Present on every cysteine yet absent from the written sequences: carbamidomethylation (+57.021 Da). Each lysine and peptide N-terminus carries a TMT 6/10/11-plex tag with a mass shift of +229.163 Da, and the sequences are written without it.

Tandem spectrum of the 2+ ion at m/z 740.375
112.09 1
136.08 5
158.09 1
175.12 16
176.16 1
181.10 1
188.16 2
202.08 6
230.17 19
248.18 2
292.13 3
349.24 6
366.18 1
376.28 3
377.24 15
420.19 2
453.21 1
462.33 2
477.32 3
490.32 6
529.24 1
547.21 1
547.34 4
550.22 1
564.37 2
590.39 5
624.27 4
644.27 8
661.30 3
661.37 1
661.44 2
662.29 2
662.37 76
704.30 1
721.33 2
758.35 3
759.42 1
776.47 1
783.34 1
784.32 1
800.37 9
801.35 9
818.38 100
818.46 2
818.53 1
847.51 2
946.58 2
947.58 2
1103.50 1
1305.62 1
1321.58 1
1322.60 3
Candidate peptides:
#1 FIGDPPGNYDR: firm
Modified residues: only the fixed ones
Molecular formula: C64[13C]4H99N16[15N]O20
Calculated mass: 1478.7357 Da
Backbone bonds with an ion: 8 of 10
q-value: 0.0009
Precursor neutral mass: 1478.735 Da
Assignments:
| m/z | ion |
|---|---|
| 175.12 | y1 |
| 453.21 | y3 |
| 624.27 | y5 |
| 721.33 | y6 |
| 818.38 | y7 |
| 1103.50 | y10 |
| 377.24 | b1 |
| 490.32 | b2 |
| 547.34 | b3 |
| 662.37 | b4 |
| 759.42 | b5 |
| 1305.62 | b10 |
| 158.09 | y1-NH3 |
| 550.22 | y4-NH3 |
| 704.30 | y6-NH3 |
| 800.37 | y7-H2O |
| 801.35 | y7-NH3 |
| 349.24 | a1 |
| 462.33 | a2 |
| 366.18 | int(PPGN) |
| 529.24 | int(PPGNY) |
| 547.21 | int(PGNYD) |
| 644.27 | int(PPGNYD) |
| 112.09 | Imm-R-NH3 |
| 136.08 | Imm-Y |
| 230.17 | whole tag |

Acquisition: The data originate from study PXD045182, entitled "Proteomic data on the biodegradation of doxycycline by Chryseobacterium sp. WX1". The biological source of the sample is Chryseobacterium sp. P567. Experimental condition: strain: WX1; material: cells; time: 24 h; medium: doxycycline degradation medium. The peptides come from proteins digested with trypsin. Instrument: Orbitrap Exploris 480; fragmentation: HCD.